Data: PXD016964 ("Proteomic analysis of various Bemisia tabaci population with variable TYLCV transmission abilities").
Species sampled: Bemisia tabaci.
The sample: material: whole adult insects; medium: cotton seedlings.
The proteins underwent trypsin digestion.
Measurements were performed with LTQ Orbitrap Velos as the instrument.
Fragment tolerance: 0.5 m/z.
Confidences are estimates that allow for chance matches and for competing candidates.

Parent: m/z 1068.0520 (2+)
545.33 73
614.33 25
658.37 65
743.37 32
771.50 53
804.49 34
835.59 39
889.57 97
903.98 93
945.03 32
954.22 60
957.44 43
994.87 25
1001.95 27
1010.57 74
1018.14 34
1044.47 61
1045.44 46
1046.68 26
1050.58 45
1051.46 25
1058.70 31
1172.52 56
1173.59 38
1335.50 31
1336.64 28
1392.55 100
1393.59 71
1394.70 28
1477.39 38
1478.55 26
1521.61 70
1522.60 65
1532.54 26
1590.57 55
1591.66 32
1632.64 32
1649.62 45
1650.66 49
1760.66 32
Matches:
  DIEKQEGYQSWIIGIVEK (99%)
Formula: C97H151N23O31; Calculated mass: 2134.0946 Da; Explained intensity: 78%; Protein match: Selenide, water dikinase (BEMITA_LOCUS7191, A0A9P0AD62); Position in protein: 283-300; Protein's organism: Bemisia tabaci; Neutral mass: 2134.089 Da
Interpreted peaks:
y5: 545.33
y6: 658.37
y7: 771.50
y8: 957.44
y9: 1044.47
y10: 1172.52
y11: 1335.50
y12: 1392.55
y13: 1521.61
y14: 1649.62
y15^2: 889.57
y16^2: 954.22
y17^2: 1010.57
b5: 614.33
b6: 743.37
b12: 1477.39
b13: 1590.57
b15: 1760.66
b17^2: 994.87
y17-H2O^2 or y17-NH3^2: 1001.95
parent-H2O^2: 1058.70
y9 iso1: 1045.44
y10 iso1: 1173.59
y11 iso1: 1336.64
y12 iso1: 1393.59
b12 iso1: 1478.55
y13 iso1: 1522.60
b13 iso1: 1591.66
y14 iso1: 1650.66